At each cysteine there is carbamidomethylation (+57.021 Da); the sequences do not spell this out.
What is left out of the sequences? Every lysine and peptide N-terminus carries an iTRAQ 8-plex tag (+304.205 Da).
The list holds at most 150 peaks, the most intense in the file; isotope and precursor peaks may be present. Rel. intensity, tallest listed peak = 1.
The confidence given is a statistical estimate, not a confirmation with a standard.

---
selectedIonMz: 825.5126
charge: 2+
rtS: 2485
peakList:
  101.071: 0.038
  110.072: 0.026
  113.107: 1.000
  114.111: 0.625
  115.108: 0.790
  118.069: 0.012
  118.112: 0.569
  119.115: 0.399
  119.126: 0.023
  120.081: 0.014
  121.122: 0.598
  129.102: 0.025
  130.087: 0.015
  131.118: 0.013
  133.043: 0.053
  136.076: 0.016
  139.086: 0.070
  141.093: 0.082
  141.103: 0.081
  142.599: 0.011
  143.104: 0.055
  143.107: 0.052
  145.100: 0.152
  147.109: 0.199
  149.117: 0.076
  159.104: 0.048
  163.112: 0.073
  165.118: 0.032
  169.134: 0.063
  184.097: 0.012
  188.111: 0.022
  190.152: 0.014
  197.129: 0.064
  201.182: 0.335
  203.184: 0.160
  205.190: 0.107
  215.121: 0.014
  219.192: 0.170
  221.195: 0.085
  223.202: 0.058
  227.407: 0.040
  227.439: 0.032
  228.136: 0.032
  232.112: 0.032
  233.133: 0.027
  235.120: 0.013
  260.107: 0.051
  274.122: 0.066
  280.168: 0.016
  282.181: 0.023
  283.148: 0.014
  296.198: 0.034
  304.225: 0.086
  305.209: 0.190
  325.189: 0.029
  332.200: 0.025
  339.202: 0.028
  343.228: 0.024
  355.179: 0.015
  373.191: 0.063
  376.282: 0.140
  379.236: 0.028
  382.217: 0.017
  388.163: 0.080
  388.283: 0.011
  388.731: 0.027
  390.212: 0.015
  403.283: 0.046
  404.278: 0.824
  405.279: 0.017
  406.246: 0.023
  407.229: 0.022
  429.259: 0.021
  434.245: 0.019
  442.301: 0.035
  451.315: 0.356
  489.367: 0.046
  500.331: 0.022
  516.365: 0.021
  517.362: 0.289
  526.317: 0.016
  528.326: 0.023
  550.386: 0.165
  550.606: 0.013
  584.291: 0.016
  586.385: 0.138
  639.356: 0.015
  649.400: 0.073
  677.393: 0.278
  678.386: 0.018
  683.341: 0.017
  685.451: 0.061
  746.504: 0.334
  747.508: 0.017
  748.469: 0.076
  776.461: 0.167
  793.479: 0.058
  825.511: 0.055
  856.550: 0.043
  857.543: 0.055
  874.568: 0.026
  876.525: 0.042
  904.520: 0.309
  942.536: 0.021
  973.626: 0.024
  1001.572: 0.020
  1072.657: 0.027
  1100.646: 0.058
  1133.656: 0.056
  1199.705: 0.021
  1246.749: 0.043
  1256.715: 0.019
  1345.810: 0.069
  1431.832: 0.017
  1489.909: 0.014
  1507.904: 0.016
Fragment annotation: 451.315 (y1) | 550.386 (y2) | 746.504 (y4) | 874.568 (y5) | 973.626 (y6) | 1133.656 (y7) | 1246.749 (y8) | 404.278 (b1) | 517.362 (b2) | 677.393 (b3) | 776.461 (b4) | 904.520 (b5) | 1001.572 (b6) | 1100.646 (b7) | 1199.705 (b8) | 857.543 (y5-NH3) | 376.282 (a1) | 489.367 (a2) | 649.400 (a3) | 748.469 (a4) | 876.525 (a5) | 825.511 (p++) | 169.134 (int(PV-CO)) | 197.129 (int(PV)) | 232.112 (int(CV-CO)) | 260.107 (int(CV)) | 274.122 (int(IC)) | 296.198 (int(PVV)) | 373.191 (int(ICV)) | 388.163 (int(CVQ)) | 101.071 (imm(Q)) | 133.043 (imm(C(cam))) | 305.209 (intact tag) | 113.107 (reporter ion) | 114.111 (reporter ion) | 115.108 (reporter ion) | 118.112 (reporter ion) | 119.115 (reporter ion) | 121.122 (reporter ion) | 405.279 (b1 M+1) | 747.508 (y4 M+1)
Peptide matches:
  VICVQPVVK (confidence 99%)
Chemical formula: C61[13C]14H132N18[15N]2O18S
Monoisotopic mass: 1649.0160 Da
Share of listed intensity explained: 71%
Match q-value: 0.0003
Measured neutral mass: 1649.011 Da
Order not shown by the fragments: none

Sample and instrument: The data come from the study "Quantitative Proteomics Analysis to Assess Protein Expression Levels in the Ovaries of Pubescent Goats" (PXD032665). This one is from Capra hircus. For digestion, trypsin was used. Mass spectrometer used: Q Exactive HF.